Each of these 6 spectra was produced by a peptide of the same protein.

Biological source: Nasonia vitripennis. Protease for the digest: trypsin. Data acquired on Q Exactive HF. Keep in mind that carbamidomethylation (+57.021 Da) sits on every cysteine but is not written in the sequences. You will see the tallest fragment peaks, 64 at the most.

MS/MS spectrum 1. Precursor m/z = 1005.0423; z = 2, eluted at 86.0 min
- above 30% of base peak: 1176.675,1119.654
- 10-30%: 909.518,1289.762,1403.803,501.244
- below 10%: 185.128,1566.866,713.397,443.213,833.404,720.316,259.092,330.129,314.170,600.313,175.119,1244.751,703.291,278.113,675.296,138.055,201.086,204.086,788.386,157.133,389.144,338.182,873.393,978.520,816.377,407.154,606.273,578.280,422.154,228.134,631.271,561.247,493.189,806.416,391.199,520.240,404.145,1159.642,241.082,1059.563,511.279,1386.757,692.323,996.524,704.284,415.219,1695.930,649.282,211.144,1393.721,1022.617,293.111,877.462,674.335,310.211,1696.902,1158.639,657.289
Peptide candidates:
- LAEEYNLGPLPVLVYYR 99%
Marked peaks: 1176.68 y10; 1119.65 y9; 909.52 y7; 1289.76 y11; 1403.80 y12; 501.24 y3; 185.13 b2; 1566.87 y13; 713.40 y5; 443.21 b4; 833.40 b7; 720.32 b6; 259.09 internal EE; 330.13 internal AEE; 314.17 b3; 600.31 y4; 175.12 y1; 703.29 b6-NH3; 278.11 internal YN; 201.09 internal AE; 157.13 a2; 389.14 internal EYN-H2O; 338.18 y2; 873.39 b8-NH3; 816.38 b7-NH3; 407.15 internal EYN; 606.27 b5; 578.28 a5; 422.15 internal EEY; 228.13 internal NL; 493.19 internal AEEY; 391.20 internal YNL; 520.24 internal EYNL; 404.15 internal EEY-H2O; 1159.64 y10-NH3; 241.08 internal EE-H2O; 692.32 a6; 996.52 p-NH3(2+); 415.22 a4; 211.14 internal PL; 293.11 internal EY; 310.21 internal LPV

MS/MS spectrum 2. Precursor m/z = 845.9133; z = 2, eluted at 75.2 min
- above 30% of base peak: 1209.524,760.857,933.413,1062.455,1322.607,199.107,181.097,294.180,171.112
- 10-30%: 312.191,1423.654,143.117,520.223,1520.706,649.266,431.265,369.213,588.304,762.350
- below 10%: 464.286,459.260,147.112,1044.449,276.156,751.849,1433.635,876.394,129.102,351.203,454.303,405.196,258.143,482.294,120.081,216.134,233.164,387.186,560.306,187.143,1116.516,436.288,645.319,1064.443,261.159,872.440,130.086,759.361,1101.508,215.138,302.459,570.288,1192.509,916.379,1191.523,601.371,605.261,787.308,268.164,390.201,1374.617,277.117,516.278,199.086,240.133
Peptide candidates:
- GIPTLFEGNLEDEEK 99%
Marked peaks: 1209.52 y10; 760.86 y13(2+); 933.41 y8; 1062.46 y9; 1322.61 y11; 199.11 internal PT; 181.10 internal PT-H2O; 294.18 internal IPT-H2O; 171.11 b2; 312.19 internal IPT; 1423.65 y12; 143.12 a2; 520.22 y4; 1520.71 y13; 649.27 y5; 369.21 b4; 588.30 internal PTLFE; 762.35 y6; 464.29 b5-H2O; 459.26 internal PTLF; 147.11 y1; 1044.45 y9-H2O; 276.16 y2; 751.85 y13-H2O(2+); 876.39 y7; 129.10 y1-H2O; 351.20 b4-H2O; 454.30 a5; 405.20 y3; 258.14 y2-H2O; 482.29 b5; 120.08 F immonium; 233.16 internal LF-CO; 387.19 y3-H2O; 187.14 internal TL-CO; 645.32 internal PTLFEG; 261.16 internal LF; 130.09 y1-NH3; 215.14 internal TL; 916.38 y8-NH3; 1191.52 y10-H2O; 605.26 y10(2+); 268.16 b3; 390.20 internal LFE; 277.12 internal FE

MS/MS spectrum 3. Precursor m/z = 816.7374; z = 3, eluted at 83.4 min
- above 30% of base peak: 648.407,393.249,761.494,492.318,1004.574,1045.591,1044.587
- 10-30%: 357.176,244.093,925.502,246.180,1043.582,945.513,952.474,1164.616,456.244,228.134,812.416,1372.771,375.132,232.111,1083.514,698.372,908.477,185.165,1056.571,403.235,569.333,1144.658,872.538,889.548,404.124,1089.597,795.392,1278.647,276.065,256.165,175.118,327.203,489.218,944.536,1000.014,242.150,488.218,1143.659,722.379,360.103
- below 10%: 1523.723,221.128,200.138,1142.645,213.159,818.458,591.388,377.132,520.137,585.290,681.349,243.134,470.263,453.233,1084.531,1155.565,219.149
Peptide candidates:
- VLNELENIDDECDQLGVVFVK 99%
Marked peaks: 648.41 y6; 393.25 y3; 761.49 y7; 492.32 y4; 1004.57 y9; 357.18 internal LNE; 244.09 internal NE; 925.50 b8; 246.18 y2; 1164.62 y10; 456.24 b4; 228.13 internal LN; 812.42 b7; 698.37 b6; 908.48 b8-NH3; 185.17 a2; 403.24 internal GVVF; 569.33 b5; 872.54 y8-NH3; 889.55 y8; 404.12 internal CDQ; 795.39 b7-NH3; 276.07 internal CD; 256.17 internal GVV; 327.20 b3; 242.15 internal QL; 360.10 internal DDE; 1523.72 y13; 200.14 internal LN-CO; 213.16 b2; 591.39 y5; 520.14 internal DDEC; 681.35 b6-NH3; 243.13 internal EL; 470.26 internal LNEL; 1155.57 b10

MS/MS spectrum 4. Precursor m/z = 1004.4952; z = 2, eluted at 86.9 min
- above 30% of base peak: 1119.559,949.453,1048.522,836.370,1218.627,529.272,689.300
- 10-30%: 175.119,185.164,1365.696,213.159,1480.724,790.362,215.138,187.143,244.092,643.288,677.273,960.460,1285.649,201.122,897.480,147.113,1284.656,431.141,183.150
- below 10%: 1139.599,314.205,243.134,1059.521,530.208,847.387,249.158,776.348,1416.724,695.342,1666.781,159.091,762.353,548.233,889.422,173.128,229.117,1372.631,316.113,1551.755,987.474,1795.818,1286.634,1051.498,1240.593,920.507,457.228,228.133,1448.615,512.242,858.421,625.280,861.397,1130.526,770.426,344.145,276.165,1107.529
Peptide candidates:
- IVEDADFVAVLFCPGAER 99%
Marked peaks: 1119.56 y10; 949.45 y8; 1048.52 y9; 836.37 y7; 1218.63 y11; 529.27 y5; 689.30 y6; 175.12 y1; 185.16 a2; 1365.70 y12; 213.16 b2; 1480.72 y13; 790.36 b7; 643.29 b6; 960.46 b9; 201.12 internal VE-CO; 431.14 internal EDAD; 314.21 a3; 1666.78 y15; 889.42 b8; 229.12 internal VE; 316.11 internal EDA; 1551.76 y14; 1795.82 y16; 457.23 b4; 512.24 y5-NH3; 625.28 b6-H2O; 344.15 internal VED

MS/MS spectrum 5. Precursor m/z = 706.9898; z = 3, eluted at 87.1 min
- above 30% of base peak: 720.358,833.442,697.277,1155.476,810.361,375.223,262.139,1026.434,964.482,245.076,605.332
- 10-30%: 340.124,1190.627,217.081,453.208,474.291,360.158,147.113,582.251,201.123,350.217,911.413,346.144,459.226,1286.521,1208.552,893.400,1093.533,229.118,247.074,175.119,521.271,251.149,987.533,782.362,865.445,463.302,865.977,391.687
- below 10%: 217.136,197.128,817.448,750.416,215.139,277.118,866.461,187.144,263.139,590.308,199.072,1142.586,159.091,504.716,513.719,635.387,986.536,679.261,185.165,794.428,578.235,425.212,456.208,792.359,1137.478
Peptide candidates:
- SDHIEDITDEMLDMVIDK 99%
Marked peaks: 720.36 y6; 833.44 y7; 697.28 b6; 1155.48 b10; 810.36 b7; 375.22 y3; 262.14 y2; 1026.43 b9; 964.48 y8; 245.08 internal ED; 605.33 y5; 340.12 b3; 217.08 internal TD; 453.21 b4; 474.29 y4; 360.16 internal MLD; 147.11 y1; 582.25 b5; 201.12 internal DI-CO; 911.41 b8; 346.14 internal DMV; 459.23 internal LDMV; 1286.52 b11; 1208.55 y10; 893.40 b8-H2O; 1093.53 y9; 229.12 internal DI; 247.07 internal DM; 251.15 internal HI; 782.36 a7; 197.13 internal IT-H2O; 215.14 internal IT; 187.14 internal IT-CO; 199.07 internal TD-H2O; 504.72 b9-H2O(2+); 513.72 b9(2+); 679.26 b6-H2O; 425.21 a4; 456.21 b8(2+); 1137.48 b10-H2O

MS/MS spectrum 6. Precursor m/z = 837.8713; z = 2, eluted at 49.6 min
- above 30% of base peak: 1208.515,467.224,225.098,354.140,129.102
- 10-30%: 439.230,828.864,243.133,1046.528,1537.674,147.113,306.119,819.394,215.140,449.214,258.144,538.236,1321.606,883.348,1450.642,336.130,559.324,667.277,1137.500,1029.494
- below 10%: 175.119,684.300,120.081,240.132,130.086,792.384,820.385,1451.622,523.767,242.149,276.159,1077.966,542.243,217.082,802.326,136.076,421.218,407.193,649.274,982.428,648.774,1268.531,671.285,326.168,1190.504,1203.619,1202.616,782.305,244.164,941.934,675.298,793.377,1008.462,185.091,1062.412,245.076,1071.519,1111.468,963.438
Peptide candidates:
- HSEIPEVTDEMMEK 99%
Marked peaks: 1208.52 y10; 467.22 b4; 225.10 b2; 354.14 b3; 129.10 y1-H2O; 439.23 a4; 828.86 p-H2O(2+); 243.13 internal EI; 1537.67 y13; 147.11 y1; 215.14 internal EI-CO; 449.21 b4-H2O; 258.14 y2-H2O; 538.24 y4; 1321.61 y11; 883.35 y7; 1450.64 y12; 336.13 b3-H2O; 667.28 y5; 1137.50 b10; 130.09 y1-NH3; 792.38 b7; 276.16 y2; 542.24 internal PEVTD; 217.08 internal SE; 407.19 y3; 649.27 y5-H2O; 982.43 y8; 1268.53 b11; 671.29 internal PEVTDE; 326.17 internal PEV; 1190.50 y10-H2O; 782.31 y6; 1008.46 b9; 245.08 internal DE; 1111.47 y9

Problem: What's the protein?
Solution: Thioredoxin domain-containing protein (100118209, A0A7M7H2L4).